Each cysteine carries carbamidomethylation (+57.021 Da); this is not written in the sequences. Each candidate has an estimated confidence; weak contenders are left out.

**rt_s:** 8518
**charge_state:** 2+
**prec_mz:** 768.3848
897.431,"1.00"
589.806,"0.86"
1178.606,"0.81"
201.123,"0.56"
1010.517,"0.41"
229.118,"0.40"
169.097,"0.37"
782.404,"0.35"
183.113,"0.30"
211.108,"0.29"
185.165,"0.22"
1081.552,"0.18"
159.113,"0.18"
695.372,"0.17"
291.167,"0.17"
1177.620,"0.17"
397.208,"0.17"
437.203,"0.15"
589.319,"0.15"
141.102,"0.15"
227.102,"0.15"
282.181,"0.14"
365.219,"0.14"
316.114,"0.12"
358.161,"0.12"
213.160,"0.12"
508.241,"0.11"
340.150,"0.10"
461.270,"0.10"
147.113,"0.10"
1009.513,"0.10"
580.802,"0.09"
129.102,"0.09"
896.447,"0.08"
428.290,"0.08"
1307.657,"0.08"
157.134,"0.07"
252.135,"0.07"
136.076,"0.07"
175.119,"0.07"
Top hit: EVEPALN[Deamidated]SSFGLGSK
Match confidence: 99%
Mods: deamidation on N7
Chemical formula: C67H106N16O25
Calculated mass: 1534.7515 Da
Mass error: +2.3 ppm
Intensity explained: 78%
Bond coverage: 10 of 14
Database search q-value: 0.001
Neutral mass: 1534.755 Da
Stretches of unproven order: E1-V2, S9-F10, G11-L12, G13-S14
Annotated peaks: y(9) = 897.43, y(12)^2 = 589.81, y(12) = 1178.61, a(2) = 201.12, y(10) = 1010.52, b(2) = 229.12, internal-PA = 169.10, y(8) = 782.40, b(2)-H2O = 211.11, y(11) = 1081.55, y(7) = 695.37, y(3) = 291.17, internal-VEPA = 397.21, b(4)-H2O = 437.20, internal-PA-CO = 141.10, internal-EP = 227.10, internal-PAL = 282.18, b(3) = 358.16, b(5)-H2O = 508.24, b(3)-H2O = 340.15, y(5) = 461.27, y(1) = 147.11, y(12)-H2O^2 = 580.80, y(1)-H2O = 129.10, y(13) = 1307.66

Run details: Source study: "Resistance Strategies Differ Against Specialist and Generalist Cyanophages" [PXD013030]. The sample: organism: Synechococcus; treatment: cyanophage infection. The proteins had been digested by trypsin. Tandem mass spectra were obtained on Q Exactive by means of HCD fragmentation.